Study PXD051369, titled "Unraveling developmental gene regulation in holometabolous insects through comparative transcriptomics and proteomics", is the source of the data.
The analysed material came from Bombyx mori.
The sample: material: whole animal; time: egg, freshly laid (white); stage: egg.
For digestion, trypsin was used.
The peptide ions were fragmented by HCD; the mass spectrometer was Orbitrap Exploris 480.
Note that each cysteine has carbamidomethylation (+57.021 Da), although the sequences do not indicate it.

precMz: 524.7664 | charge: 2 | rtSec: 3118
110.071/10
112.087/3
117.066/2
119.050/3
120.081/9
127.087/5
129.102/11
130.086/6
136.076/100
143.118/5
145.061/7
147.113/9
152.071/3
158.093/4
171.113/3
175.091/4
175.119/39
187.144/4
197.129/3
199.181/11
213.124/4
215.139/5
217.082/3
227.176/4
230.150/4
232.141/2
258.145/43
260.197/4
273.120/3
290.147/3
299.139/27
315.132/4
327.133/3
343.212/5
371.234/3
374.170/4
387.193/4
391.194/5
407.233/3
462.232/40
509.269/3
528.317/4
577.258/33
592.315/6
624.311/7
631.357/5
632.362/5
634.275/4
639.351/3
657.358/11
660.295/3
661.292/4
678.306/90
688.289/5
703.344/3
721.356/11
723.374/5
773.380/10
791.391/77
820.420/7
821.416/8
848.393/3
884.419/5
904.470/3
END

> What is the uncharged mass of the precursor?
M = (m/z − 1.00728) × 2 = 1047.518 Da.

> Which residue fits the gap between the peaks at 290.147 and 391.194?
The separation is 101.047, consistent with threonine (T) at residue mass 101.048.

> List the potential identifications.
1) SGILTDATDR	0.99

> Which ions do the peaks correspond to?
y1 +R: 175.119
y2 +D: 290.147
y3 +T: 391.194
y4 +A: 462.232
y5 +D: 577.258
y6 +T: 678.306
y7 +L: 791.391
y8 +I: 904.470
b2 +SG: 145.061
b3 +I: 258.145
b4 +L: 371.234
y1-17: 158.093
y2-17: 273.120
y3-17: 374.170
y6-18: 660.295
y7-18: 773.380
y7-18^2: 387.193
a2: 117.066
a3: 230.150
int GI-28: 143.118
int GI: 171.113
int LT-28: 187.144
int LT-18: 197.129
int IL-28: 199.181
int LT: 215.139
int TD: 217.082
int IL: 227.176
R-17 immonium: 112.087

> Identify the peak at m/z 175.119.
The signal at m/z 175.119 corresponds to y1, namely the last residue (R), charge 1+.

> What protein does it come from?
Vitellogenin (VG, Q27309), residues 1164 to 1173 (not unique: other genes encoding it, 1).

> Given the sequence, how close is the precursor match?
We calculate m/z 524.7671, so the error is -1.3 ppm.